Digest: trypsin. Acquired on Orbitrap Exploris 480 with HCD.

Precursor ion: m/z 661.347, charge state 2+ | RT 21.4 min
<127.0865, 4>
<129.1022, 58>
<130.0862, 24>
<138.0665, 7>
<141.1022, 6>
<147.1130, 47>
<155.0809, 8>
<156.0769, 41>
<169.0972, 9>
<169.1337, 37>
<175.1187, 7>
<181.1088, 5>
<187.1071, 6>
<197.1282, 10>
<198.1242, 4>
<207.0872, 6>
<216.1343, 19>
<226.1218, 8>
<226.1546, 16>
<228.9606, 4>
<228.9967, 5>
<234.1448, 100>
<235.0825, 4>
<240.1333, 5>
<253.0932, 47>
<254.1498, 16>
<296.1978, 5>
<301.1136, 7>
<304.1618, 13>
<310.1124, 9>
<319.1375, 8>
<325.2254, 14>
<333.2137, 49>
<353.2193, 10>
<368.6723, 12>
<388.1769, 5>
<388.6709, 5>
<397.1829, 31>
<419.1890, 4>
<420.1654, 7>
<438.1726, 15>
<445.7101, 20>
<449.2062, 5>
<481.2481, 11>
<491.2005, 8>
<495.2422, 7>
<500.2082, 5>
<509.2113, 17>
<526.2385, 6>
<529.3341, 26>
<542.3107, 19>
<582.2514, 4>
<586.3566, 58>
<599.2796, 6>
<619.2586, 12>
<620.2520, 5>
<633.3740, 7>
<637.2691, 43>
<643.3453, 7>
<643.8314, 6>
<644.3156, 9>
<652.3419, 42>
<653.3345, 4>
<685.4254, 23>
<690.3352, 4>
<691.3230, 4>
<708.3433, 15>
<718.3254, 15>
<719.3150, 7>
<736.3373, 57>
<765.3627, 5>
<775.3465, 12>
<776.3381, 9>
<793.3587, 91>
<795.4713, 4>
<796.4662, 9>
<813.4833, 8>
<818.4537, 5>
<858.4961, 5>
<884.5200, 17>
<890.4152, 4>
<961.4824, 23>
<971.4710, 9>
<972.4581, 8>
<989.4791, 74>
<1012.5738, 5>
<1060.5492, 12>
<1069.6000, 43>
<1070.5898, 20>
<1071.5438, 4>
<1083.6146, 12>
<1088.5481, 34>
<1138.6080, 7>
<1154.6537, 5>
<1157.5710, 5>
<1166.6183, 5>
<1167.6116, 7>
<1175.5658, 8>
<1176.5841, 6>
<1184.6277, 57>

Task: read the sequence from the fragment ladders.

Precursor m/z 661.347 at 2+ works out to 1320.679 Da neutral mass.

The y ladder begins at 19.018 (water plus a proton) and is read from the C-terminus:
y1 147.1130: +128.0952 = K
y2 234.1448: +87.0318 = S
y3 333.2137: +99.0689 = V
y5 529.3341: +196.1204 = tentatively P + V, order unknown
y6 586.3566: +57.0225 = G
y7 685.4254: +99.0688 = V
y8 813.4833: +128.0579 = Q
y9 884.5200: +71.0367 = A
y10 1012.5738: +128.0538 = Q
y11 1069.6000: +57.0262 = G
y12 1184.6277: +115.0277 = perhaps D
Subtract the last y ion from the whole peptide (MH+): 137.06 = H

From the N-terminus, the b series, with one proton (1.007) as its origin:
b2 253.0932: +252.0859 = tentatively D + H, order unknown
b3 310.1124: +57.0192 = G
b4 438.1726: +128.0602 = Q
b5 509.2113: +71.0387 = A
b6 637.2691: +128.0578 = Q
b7 736.3373: +99.0682 = V
b8 793.3587: +57.0214 = G
b9 890.4152: +97.0565 = P
b10 989.4791: +99.0639 = V
b11 1088.5481: +99.0690 = V
Subtracting water and the last b ion from MH+: 215.13 = tentatively K + S, order unknown

From these steps alone: H(115.0277 Da)GQAQVGPVVSK.

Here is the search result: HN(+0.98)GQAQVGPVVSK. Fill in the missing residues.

N(+0.98) weighs 115.027, for the gap of 115.0277.
Whole peptide: calculated 1320.679 Da, measured 1320.679.

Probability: 99%
Annotation: int. GP-CO (127.0865), y(1)-H2O (129.1022), y(1)-NH3 (130.0862), y(1) (147.1130), int. GP (155.0809), int. VS-H2O (169.0972), int. PV-CO (169.1337), int. VS (187.1071), int. PV (197.1282), y(2)-H2O (216.1343), y(2) (234.1448), b(2)-H2O (235.0825), b(2) (253.0932), int. VGP (254.1498), int. PVV (296.1978), int. N(+0.98)GQ (301.1136), b(3) (310.1124), b(6)^2 (319.1375), y(3) (333.2137), int. VGPV (353.2193), b(7)^2 (368.6723), b(8)-H2O^2 (388.1769), b(8)-NH3^2 (388.6709), b(8)^2 (397.1829), b(4)-H2O (420.1654), b(4) (438.1726), b(9)^2 (445.7101), b(5)-H2O (491.2005), b(10)^2 (495.2422), b(5) (509.2113), y(5) (529.3341), y(6) (586.3566), b(6)-H2O (619.2586), b(6) (637.2691), precursor-H2O^2 (652.3419), y(7) (685.4254), a(7) (708.3433), b(7)-H2O (718.3254), b(7)-NH3 (719.3150), b(7) (736.3373), a(8) (765.3627), b(8)-H2O (775.3465), b(8)-NH3 (776.3381), b(8) (793.3587), y(8)-H2O (795.4713), y(8) (813.4833), y(9) (884.5200), b(9) (890.4152), a(10) (961.4824), b(10)-H2O (971.4710), b(10)-NH3 (972.4581), b(10) (989.4791), y(10) (1012.5738), a(11) (1060.5492), y(11) (1069.6000), b(11) (1088.5481), b(12)-H2O (1157.5710), y(12)-H2O (1166.6183), y(12) (1184.6277)